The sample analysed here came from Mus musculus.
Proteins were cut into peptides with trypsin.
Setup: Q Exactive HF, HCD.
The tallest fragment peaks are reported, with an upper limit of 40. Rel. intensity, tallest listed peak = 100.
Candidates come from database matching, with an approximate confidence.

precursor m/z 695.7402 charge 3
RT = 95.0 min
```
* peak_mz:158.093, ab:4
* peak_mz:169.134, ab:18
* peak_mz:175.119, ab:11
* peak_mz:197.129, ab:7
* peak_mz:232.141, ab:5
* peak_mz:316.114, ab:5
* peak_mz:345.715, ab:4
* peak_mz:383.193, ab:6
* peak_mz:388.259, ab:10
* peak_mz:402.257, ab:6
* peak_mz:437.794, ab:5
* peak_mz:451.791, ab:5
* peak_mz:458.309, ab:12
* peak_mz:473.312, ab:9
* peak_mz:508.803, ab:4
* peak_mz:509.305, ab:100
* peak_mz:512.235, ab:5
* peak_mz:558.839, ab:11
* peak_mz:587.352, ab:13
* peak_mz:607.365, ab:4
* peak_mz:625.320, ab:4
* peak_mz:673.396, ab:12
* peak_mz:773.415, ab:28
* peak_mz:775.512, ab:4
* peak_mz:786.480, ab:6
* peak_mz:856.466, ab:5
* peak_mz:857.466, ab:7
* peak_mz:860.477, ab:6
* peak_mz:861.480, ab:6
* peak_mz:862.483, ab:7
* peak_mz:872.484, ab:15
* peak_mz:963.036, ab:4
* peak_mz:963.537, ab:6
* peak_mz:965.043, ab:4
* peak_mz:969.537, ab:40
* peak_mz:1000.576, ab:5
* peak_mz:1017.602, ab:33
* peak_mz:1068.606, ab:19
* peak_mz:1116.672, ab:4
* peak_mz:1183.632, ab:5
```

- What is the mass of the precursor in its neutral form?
  2084.199 Da = 3 × (m/z − 1.00728).

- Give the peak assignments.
  y(1) 175.119 | y(2) 232.141 | y(4) 458.309 | y(5) 587.352 | y(7) 773.415 | y(8) 872.484 | y(9) 969.537 | y(10) 1068.606 | y(11) 1183.632 | b(4)++ 345.715 | b(5)++ 402.257 | b(6)++ 451.791 | b(7) 1017.602 | b(7)++ 509.305 | b(8) 1116.672 | b(8)++ 558.839 | b(9)++ 607.365 | y(1)-NH3 158.093 | b(4)-NH3 673.396 | b(5)-NH3 786.480 | b(7)-NH3 1000.576 | b(14)-NH3++ 862.483 | int. VP-CO 169.134 | int. VP 197.129 | int. GEE 316.114 | int. PVGE 383.193 | int. PVGEE 512.235 | int. PVGEEL 625.320

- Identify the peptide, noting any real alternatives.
  1) [+304.2071]-RTGAIVDVPVGEELLGR [high, 99%]

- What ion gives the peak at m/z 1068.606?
  Ion y(10) is the peak at m/z 1068.606: the last 10 residues (VPVGEELLGR), charge 1+.

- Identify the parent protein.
  ATP synthase F(1) complex subunit alpha, mitochondrial (Atp5f1a, Q03265), residues 133 to 149.

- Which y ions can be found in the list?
  y1, y2, y4, y5, y7, y8, y9, y10 and y11.

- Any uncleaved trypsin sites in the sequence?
  The sequence shows 1: after R1.